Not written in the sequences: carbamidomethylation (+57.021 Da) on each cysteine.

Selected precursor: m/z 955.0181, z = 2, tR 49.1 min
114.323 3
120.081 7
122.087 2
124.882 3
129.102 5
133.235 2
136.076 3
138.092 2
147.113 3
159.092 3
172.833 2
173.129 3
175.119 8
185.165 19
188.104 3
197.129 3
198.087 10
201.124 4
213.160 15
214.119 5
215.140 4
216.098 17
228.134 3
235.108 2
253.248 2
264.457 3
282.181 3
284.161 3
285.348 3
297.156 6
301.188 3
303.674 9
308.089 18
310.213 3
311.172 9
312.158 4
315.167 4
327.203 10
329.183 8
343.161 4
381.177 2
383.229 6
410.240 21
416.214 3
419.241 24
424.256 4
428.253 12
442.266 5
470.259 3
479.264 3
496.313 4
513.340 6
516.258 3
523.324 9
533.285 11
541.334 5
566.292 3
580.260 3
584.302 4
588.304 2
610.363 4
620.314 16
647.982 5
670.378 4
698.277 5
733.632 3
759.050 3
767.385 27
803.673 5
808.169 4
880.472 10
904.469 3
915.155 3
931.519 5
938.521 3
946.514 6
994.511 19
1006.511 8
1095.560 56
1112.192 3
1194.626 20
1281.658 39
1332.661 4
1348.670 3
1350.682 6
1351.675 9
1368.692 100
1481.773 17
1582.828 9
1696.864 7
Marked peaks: 175.119 y1 +R, 419.241 y3 +PF, 533.285 y4 +N, 620.314 y5 +S, 767.385 y6 +F, 880.472 y7 +L, 994.511 y8 +N, 1095.560 y9 +T, 1194.626 y10 +V, 1281.658 y11 +S, 1368.692 y12 +S, 1481.773 y13 +L, 1582.828 y14 +T, 1696.864 y15 +N, 213.160 b2 +LV, 327.203 b3 +N, 428.253 b4 +T, 541.334 b5 +L, 516.258 y4-NH3, 1350.682 y12-H2O, 1351.675 y12-NH3, 410.240 b4-H2O, 523.324 b5-H2O, 610.363 b6-H2O, 185.165 a2, 513.340 a5, 173.129 int LS-CO, 188.104 int NT-CO, 197.129 int TL-H2O, 198.087 int NT-H2O, 201.124 int LS, 214.119 int VN, 215.140 int TL, 216.098 int NT, 228.134 int NL, 235.108 int FS, 297.156 int VNT-H2O, 311.172 int NTL-H2O, 315.167 int VNT, 329.183 int NTL, 416.214 int NTLS, 120.081 imm(F)
Shortlist:
#1 LVNTLSSVTNLFSNPFR (secure)
Modifications: none | Elemental formula: C86H137N23O26 | From protein: 85/88 kDa calcium-independent phospholipase A2 (Pla2g6, P97819) | Residues: 7-23 | Taxon: Mus musculus | Stretches of unproven order: L1-V2, P15-F16

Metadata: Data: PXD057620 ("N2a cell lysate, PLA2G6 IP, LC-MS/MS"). Sample: Mus musculus. Proteins were subjected to digestion with trypsin. Data were collected with HCD fragmentation on Q Exactive.